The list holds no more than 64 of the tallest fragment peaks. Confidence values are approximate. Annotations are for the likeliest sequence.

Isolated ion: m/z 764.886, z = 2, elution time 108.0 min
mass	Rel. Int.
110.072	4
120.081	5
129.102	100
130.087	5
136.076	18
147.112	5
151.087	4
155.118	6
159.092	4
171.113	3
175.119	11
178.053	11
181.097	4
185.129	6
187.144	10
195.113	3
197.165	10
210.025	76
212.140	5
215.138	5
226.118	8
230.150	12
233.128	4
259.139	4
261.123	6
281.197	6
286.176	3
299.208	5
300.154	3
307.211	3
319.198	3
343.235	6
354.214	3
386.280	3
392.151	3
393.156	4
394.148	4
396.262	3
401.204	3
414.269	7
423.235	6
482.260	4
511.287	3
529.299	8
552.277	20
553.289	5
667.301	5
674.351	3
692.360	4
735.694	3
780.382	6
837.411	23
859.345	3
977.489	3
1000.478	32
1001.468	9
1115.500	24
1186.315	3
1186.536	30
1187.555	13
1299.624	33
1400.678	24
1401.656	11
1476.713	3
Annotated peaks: 120.081 [immonium F]; 136.076 [immonium Y]; 171.113 [internal GI]; 175.119 [y1]; 185.129 [internal LA]; 187.144 [internal TL-CO]; 212.140 [b2-H2O]; 215.138 [internal TL]; 230.150 [b2]; 259.139 [y2-NH3]; 286.176 [internal TLA]; 300.154 [internal LAD]; 343.235 [b3]; 396.262 [b4-H2O]; 401.204 [internal TLAD]; 414.269 [b4]; 423.235 [y3]; 511.287 [b5-H2O]; 529.299 [b5]; 552.277 [y4]; 667.301 [y5]; 674.351 [b6-H2O]; 692.360 [b6]; 780.382 [y6]; 837.411 [y7]; 977.489 [b9]; 1000.478 [y8]; 1115.500 [y9]; 1186.536 [y10]; 1299.624 [y11]; 1400.678 [y12]
ID: KTLADYGIDEFTR - 0.99
Molecular formula: C68H105N17O23 | Share of listed intensity explained: 49% | Cleavages seen: 11 of 12 | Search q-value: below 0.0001 | Protein match: Ubiquitin-like domain-containing protein (LtaPh_2522800, A0A640KJV3) | Taxon: Leishmania tarentolae | Observed mass: 1527.757 Da | Residues the ladder does not order: F11-T12

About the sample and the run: Species in the dataset: Leishmania tarentolae and Trypanosoma cruzi cruzi. Digest: trypsin. Spectrometer: Q Exactive.